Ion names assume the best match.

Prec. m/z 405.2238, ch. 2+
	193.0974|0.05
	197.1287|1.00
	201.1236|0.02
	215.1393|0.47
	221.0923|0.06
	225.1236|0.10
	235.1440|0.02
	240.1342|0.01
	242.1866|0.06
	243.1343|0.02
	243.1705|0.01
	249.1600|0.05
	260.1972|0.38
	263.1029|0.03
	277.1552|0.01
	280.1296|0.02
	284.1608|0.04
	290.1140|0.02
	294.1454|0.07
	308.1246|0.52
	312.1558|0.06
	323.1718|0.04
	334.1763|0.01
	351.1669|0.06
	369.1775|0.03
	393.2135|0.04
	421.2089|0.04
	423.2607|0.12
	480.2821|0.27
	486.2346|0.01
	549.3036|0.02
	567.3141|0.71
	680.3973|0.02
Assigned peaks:
y2 +LK: 260.1972
y3 +Y: 423.2607
y4 +G: 480.2821
y5 +S: 567.3141
y5^2: 284.1608
y6 +I: 680.3973
b2 +EI: 243.1343
y2-H2O: 242.1866
y2-NH3: 243.1705
y5-H2O: 549.3036
b2-H2O: 225.1236
b3-H2O: 312.1558
b4-H2O: 369.1775
a2: 215.1393
internal GY-CO: 193.0974
internal IS: 201.1236
internal GY: 221.0923
internal YL-CO: 249.1600
internal YL: 277.1552
internal SGY-H2O: 290.1140
internal SGY: 308.1246
internal GYL: 334.1763
internal ISGY: 421.2089
Call: EISGYLK
P(correct): 0.99
Chemical formula: C37H60N8O12 | Precursor mass error: -0.0 ppm | Explained intensity: 70% | Species: Chlorobaculum tepidum | Measured neutral mass: 808.433 Da

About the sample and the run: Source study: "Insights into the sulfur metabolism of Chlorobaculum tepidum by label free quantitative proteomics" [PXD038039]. Sample origin: Chlorobaculum tepidum TLS. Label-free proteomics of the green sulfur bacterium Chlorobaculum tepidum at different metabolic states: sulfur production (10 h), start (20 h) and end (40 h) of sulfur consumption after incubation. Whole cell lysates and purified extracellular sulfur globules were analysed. Lysis in S-TRAP buffer, TCEP/IAA, S-TRAP digestion, C18 desalting; nanoLC (C18, 45 min gradient for globules, 180 min for cells) on Orbitrap Fusion Lumos, DDA, HCD. The sample: material: extracellular sulfur globules; time: 40 hours post incubation. Protease used: trypsin. Fragmentation was carried out by HCD.